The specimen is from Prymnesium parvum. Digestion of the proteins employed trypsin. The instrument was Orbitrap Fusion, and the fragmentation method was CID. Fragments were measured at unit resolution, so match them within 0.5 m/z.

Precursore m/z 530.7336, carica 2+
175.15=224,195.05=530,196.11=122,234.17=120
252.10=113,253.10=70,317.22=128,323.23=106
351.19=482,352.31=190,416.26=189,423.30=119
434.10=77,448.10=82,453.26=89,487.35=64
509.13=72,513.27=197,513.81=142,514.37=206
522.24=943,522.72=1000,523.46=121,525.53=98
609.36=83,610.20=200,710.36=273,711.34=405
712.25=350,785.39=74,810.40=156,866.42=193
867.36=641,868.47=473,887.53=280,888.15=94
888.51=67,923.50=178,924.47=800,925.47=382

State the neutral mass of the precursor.
First m/z − 1.00728, then × 2: 1059.453 Da.

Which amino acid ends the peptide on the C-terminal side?
Arginine, symbol R.

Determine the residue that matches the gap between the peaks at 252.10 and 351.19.
The residue mass of valine (V) is 99.07, which matches the gap of 99.09.

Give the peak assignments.
175.15,y1
609.36,y5
710.36,y6
866.42,y8
923.50,y9
195.05,b2
252.10,b3
351.19,b4
509.13,b6
453.26,y9-H2O^2
234.17,b3-H2O
323.23,a4
522.72,parent-NH3^2

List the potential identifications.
{"HGGVTGMMDR": "99%"}